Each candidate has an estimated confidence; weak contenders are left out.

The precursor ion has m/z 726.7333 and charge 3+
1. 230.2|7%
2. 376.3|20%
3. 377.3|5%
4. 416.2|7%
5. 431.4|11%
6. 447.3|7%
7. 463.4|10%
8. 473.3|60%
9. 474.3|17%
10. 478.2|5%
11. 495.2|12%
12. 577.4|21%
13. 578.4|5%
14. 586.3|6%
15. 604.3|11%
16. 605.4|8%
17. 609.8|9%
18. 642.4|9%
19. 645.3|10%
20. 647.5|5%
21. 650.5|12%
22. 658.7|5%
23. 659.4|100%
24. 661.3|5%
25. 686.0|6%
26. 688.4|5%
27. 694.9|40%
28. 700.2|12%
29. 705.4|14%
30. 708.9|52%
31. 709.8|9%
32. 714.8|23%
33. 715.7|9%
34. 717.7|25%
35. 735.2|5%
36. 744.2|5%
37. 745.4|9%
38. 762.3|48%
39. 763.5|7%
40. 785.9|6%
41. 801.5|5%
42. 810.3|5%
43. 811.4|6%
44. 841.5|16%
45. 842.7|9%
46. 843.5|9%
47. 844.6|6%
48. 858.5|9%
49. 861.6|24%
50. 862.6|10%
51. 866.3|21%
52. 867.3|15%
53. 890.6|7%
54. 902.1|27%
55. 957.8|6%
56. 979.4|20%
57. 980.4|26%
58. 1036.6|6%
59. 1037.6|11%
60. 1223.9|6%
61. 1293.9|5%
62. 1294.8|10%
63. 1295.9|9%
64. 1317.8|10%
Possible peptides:
1. [TMT6plex]-LTDLSMVDNVVGQNSK[TMT6plex], 99%
Modified residues: a TMT 6/10/11-plex tag on the N-terminus and a TMT 6/10/11-plex tag on K16 | Elemental formula: C87[13C]8H162N22[15N]2O31S | Mass error: +0.6 ppm | Bond coverage: 8 of 15 | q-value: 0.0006 | Protein match: Serine/threonine-protein kinase CTR1 (PAPYR_4122, A0ABQ8UKI7) | Position in protein: 492-507 | Observed mass: 2177.178 Da | Order not shown by the fragments: L1-M6, V7-N9
Ions assigned:
1. 230.2|7% <?>
2. 376.3|20% <y1>
3. 377.3|5% <y1 isotope>
4. 416.2|7% <?>
5. 431.4|11% <y6(2+)>
6. 447.3|7% <?>
7. 463.4|10% <y2>
8. 473.3|60% <?>
9. 474.3|17% <?>
10. 478.2|5% <?>
11. 495.2|12% <?>
12. 577.4|21% <y3>
13. 578.4|5% <y3 isotope>
14. 586.3|6% <y9-H2O(2+)>
15. 604.3|11% <?>
16. 605.4|8% <?>
17. 609.8|9% <b9(2+)>
18. 642.4|9% <?>
19. 645.3|10% <y10(2+)>
20. 647.5|5% <?>
21. 650.5|12% <b10-H2O(2+)>
22. 658.7|5% <?>
23. 659.4|100% <b10(2+)>
24. 661.3|5% <?>
25. 686.0|6% <?>
26. 688.4|5% <y4-NH3>
27. 694.9|40% <?>
28. 700.2|12% <?>
29. 705.4|14% <y4>
30. 708.9|52% <b11(2+)>
31. 709.8|9% <?>
32. 714.8|23% <?>
33. 715.7|9% <?>
34. 717.7|25% <?>
35. 735.2|5% <?>
36. 744.2|5% <?>
37. 745.4|9% <?>
38. 762.3|48% <y5>
39. 763.5|7% <y5 isotope>
40. 785.9|6% <?>
41. 801.5|5% <?>
42. 810.3|5% <?>
43. 811.4|6% <?>
44. 841.5|16% <?>
45. 842.7|9% <?>
46. 843.5|9% <y6-H2O>
47. 844.6|6% <?>
48. 858.5|9% <b14(2+)>
49. 861.6|24% <y6>
50. 862.6|10% <y6 isotope>
51. 866.3|21% <?>
52. 867.3|15% <?>
53. 890.6|7% <b6>
54. 902.1|27% <b15(2+)>
55. 957.8|6% <?>
56. 979.4|20% <?>
57. 980.4|26% <?>
58. 1036.6|6% <?>
59. 1037.6|11% <?>
60. 1223.9|6% <?>
61. 1293.9|5% <?>
62. 1294.8|10% <?>
63. 1295.9|9% <?>
64. 1317.8|10% <b10>

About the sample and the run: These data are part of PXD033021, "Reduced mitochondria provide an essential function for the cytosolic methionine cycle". Sample organism: Paratrimastix pyriformis. Sample details: material: cells; tmt channels: differential centrifugation subcellular fractions (LOPIT). Enzyme used for proteolysis: trypsin. Spectra were acquired by CID fragmentation; the instrument was Orbitrap Fusion. Fragments were measured at unit resolution, so match them within 0.5 m/z.